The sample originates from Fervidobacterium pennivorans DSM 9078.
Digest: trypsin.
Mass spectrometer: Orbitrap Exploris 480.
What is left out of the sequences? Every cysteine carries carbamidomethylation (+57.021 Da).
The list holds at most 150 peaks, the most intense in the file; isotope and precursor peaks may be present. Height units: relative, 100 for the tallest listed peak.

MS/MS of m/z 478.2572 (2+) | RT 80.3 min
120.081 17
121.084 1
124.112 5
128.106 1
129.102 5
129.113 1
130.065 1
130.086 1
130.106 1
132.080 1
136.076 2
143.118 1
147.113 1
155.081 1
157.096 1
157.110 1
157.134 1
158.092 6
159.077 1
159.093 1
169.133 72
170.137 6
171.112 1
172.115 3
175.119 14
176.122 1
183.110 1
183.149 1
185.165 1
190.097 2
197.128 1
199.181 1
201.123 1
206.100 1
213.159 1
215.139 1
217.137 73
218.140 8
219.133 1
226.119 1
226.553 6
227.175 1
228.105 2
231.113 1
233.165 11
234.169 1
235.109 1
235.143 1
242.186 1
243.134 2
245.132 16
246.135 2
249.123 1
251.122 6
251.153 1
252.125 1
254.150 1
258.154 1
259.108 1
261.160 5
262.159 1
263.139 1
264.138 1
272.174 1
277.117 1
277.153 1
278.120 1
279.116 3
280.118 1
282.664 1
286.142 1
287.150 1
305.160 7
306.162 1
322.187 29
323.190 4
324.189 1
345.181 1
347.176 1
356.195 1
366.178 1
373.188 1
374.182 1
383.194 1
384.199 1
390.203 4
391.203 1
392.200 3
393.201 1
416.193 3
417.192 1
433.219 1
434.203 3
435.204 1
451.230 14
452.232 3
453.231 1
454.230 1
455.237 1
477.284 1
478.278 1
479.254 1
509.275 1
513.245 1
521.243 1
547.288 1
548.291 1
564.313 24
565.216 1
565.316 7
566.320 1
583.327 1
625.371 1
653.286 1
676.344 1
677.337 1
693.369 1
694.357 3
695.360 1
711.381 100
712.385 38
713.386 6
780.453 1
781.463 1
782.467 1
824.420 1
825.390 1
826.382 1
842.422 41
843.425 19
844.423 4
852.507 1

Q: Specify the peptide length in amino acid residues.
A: It contains 7 residues.

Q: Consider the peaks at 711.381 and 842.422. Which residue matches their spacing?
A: Spacing 131.041 -> methionine (M), residue mass 131.040.

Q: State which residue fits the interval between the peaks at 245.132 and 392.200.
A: A gap of 147.068 fits phenylalanine (F), residue mass 147.068.

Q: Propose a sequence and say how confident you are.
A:
1) IMFIEFR (prob. 99%)

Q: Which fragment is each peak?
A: [(175.119, "y1+"), (322.187, "y2+"), (451.230, "y3+"), (564.313, "y4+"), (282.664, "y4++"), (711.381, "y5+"), (356.195, "y5++"), (842.422, "y6+"), (245.132, "b2+"), (392.200, "b3+"), (157.110, "y1-H2O+"), (158.092, "y1-NH3+"), (305.160, "y2-NH3+"), (433.219, "y3-H2O+"), (434.203, "y3-NH3+"), (547.288, "y4-NH3+"), (693.369, "y5-H2O+"), (694.357, "y5-NH3+"), (825.390, "y6-NH3+"), (217.137, "a2+"), (215.139, "int. IE-CO"), (233.165, "int. FI-CO"), (243.134, "int. IE"), (249.123, "int. EF-CO"), (251.122, "int. MF-CO"), (259.108, "int. EF-H2O"), (261.160, "int. FI"), (277.117, "int. EF"), (279.116, "int. MF"), (390.203, "int. FIE"), (521.243, "int. MFIE"), (120.081, "imm F"), (129.113, "imm R"), (121.084, "imm F M+1"), (176.122, "y1+ M+1"), (218.140, "a2+ M+1"), (234.169, "int. FI-CO M+1"), (246.135, "b2+ M+1"), (252.125, "int. MF-CO M+1"), (278.120, "int. EF M+1"), (280.118, "int. MF M+1"), (306.162, "y2-NH3+ M+1"), (323.190, "y2+ M+1"), (391.203, "int. FIE M+1"), (393.201, "b3+ M+1"), (435.204, "y3-NH3+ M+1"), (452.232, "y3+ M+1"), (453.231, "y3+ M+2"), (548.291, "y4-NH3+ M+1"), (565.316, "y4+ M+1"), (566.320, "y4+ M+2"), (695.360, "y5-NH3+ M+1"), (712.385, "y5+ M+1"), (713.386, "y5+ M+2"), (843.425, "y6+ M+1"), (844.423, "y6+ M+2")]